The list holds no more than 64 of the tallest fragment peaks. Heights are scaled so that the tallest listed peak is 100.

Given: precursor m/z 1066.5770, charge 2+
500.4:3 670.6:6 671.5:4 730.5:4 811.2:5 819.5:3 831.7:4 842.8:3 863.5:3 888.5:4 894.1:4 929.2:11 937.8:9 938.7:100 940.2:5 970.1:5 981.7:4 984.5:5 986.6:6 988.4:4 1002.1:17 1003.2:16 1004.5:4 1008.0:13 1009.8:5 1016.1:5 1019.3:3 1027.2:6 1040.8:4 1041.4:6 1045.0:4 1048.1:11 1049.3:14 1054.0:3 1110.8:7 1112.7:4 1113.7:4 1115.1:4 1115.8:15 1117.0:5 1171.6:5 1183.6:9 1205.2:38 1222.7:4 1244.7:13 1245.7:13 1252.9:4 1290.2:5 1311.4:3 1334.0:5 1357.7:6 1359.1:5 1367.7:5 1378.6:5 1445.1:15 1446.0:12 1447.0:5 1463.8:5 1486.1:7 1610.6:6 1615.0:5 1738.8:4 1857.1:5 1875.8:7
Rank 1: GTVPYGLSLEIGDTVQILEK (90%)
PTMs: none
Elemental formula: C96H158N22O32
Monoisotopic mass: 2131.1413 Da
Precursor error: -0.8 ppm
Share of listed intensity explained: 21%
Bonds covered: 6 of 19
Observed mass: 2131.139 Da
Order not shown by the fragments: G1-V3, P4-Y5, G6-L7, I11-K20
Ion assignments: 500.4: b5-H2O; 888.5: b9; 929.2: y17-H2O++; 937.8: y17++; 1112.7: b11-H2O; 1115.8: y10; 1244.7: y11; 1245.7: y11 isotope; 1357.7: y12; 1445.1: y13; 1446.0: y13 isotope; 1615.0: y15

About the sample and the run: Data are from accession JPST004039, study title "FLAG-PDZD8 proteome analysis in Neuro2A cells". Organism of origin: Mus musculus. Anti-FLAG immunoprecipitation from whole-cell extracts, SDS-PAGE with silver staining, shotgun LC-MS/MS on an LTQ Orbitrap. Recorded for this sample: strain: Neuro2A; material: cells; extract: anti-FLAG immunoprecipitate. Digested with trypsin. These spectra were measured on LTQ Orbitrap. Expect fragment mass errors of up to 0.5 m/z.